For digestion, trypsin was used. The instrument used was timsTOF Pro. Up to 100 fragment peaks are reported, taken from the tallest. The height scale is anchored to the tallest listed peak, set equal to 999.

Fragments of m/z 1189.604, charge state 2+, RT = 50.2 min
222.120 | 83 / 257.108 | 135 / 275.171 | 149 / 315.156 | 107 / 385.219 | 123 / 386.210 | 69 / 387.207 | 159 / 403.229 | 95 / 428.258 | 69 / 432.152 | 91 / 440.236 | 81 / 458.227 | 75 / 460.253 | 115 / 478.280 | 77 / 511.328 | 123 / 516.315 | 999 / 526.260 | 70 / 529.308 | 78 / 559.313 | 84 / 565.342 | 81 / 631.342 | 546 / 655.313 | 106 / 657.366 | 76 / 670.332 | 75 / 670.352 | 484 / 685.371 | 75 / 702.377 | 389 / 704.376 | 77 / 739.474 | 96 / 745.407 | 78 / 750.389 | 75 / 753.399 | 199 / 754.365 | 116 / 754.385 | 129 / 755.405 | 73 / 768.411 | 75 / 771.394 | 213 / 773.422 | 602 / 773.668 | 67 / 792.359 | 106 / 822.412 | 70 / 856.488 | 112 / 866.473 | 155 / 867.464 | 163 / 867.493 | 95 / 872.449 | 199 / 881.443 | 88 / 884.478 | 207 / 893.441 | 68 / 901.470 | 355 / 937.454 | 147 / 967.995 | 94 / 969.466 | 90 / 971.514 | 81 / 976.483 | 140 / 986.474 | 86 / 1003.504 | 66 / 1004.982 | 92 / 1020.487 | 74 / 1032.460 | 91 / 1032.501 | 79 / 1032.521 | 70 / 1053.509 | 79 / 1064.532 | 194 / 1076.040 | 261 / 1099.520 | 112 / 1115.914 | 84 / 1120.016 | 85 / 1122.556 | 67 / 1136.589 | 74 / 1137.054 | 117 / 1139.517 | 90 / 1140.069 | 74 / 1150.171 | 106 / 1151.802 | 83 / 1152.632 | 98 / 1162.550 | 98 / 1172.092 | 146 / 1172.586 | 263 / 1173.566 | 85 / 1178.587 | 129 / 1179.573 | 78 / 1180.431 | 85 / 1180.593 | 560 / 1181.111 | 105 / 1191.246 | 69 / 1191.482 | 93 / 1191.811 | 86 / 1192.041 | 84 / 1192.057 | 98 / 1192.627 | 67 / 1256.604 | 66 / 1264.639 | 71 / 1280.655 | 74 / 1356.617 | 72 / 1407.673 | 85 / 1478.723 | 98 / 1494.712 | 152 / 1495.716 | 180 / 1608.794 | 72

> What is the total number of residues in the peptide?
It contains 21 residues.

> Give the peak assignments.
m/z 516.315: y4
m/z 773.422: y7
m/z 1180.593: p-H2O²⁺
m/z 631.342: y5
m/z 670.352: b6
m/z 702.377: y6
m/z 901.470: y8
m/z 1076.040: y19²⁺
m/z 771.394: b7
m/z 884.478: b8
m/z 753.399: b7-H2O
m/z 1064.532: y9
m/z 1495.716: y13 M+1
m/z 867.464: b8-NH3
m/z 866.473: b8-H2O
m/z 1494.712: y13
m/z 275.171: y2
m/z 1178.587: y10
m/z 385.219: y3-H2O
m/z 754.365: b7-NH3
m/z 856.488: a8
m/z 1181.111: p-NH3²⁺
m/z 403.229: y3
m/z 1407.673: y12
m/z 971.514: b9
m/z 1140.069: y20²⁺
m/z 755.405: y7-H2O
m/z 1032.521: y18²⁺
m/z 386.210: y3-NH3
m/z 428.258: b4

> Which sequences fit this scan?
VQSLNQTLSQTNYQAADLQQK (prob. 99%)

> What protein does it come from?
Rootletin-like protein (EDS130_LOCUS27565, A0A814ZHU5, Adineta ricciae), residues 1341 to 1361; number of other genes with the same peptide: 9.

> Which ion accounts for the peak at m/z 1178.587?
The ion y10 gives the peak at m/z 1178.587; it corresponds to the last 10 residues (NYQAADLQQK), charge 1+.

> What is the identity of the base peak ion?
m/z 516.315, ion y4, the last 4 residues (LQQK), charge 1+.

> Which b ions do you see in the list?
b4, b6, b7, b8 and b9.